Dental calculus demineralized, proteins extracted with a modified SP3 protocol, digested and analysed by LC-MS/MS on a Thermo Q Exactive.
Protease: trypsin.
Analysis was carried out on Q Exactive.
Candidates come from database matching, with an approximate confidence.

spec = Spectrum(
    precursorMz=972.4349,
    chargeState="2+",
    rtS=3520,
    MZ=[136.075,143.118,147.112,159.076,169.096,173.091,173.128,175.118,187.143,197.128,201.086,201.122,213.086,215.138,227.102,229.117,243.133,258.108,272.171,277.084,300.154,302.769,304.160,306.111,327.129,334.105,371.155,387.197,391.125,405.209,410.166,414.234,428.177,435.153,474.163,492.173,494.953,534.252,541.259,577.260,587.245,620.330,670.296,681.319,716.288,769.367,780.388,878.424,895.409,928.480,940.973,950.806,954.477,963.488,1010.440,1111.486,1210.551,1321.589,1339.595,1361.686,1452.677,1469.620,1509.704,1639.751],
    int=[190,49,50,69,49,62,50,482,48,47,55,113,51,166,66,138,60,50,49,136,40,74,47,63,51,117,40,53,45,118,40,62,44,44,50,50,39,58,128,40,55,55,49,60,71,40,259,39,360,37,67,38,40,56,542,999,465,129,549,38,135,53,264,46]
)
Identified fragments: 175.118 = y1 +R, 304.160 = y2 +E, 405.209 = y3 +T, 534.252 = y4 +E, 681.319 = y5 +F, 780.388 = y6 +V, 895.409 = y7 +D, 1010.440 = y8 +D, 1111.486 = y9 +T, 1210.551 = y10 +V, 1339.595 = y11 +E, 670.296 = y11++, 1452.677 = y12 +L, 1509.704 = y13 +G, 159.076 = b2 +TG, 306.111 = b3 +M[Oxidation], 435.153 = b4 +E, 492.173 = b5 +G, 387.197 = y3-H2O, 1321.589 = y11-H2O, 371.155 = b4-CH4SO, 428.177 = b5-CH4SO, 474.163 = b5-H2O, 541.259 = b6-CH4SO, 587.245 = b6-H2O, 716.288 = b7-H2O, 769.367 = b8-CH4SO, 173.128 = internal VT-CO, 201.122 = internal VT, 215.138 = internal LE-CO, 229.117 = internal EV, 243.133 = internal LE, 277.084 = internal M[Oxidation]E, 300.154 = internal EGL, 334.105 = internal GM[Oxidation]E, 391.125 = internal GM[Oxidation]EG
Peptide matches:
1) TGM[Oxidation]EGLEVTDDVFETER (high)
Modifications: oxidation on M3
Chemical formula: C80H126N20O34S
Calculated monoisotopic mass: 1942.8466 Da
Matched intensity: 80%
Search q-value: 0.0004
Order not fixed by the main ion series: T1-G2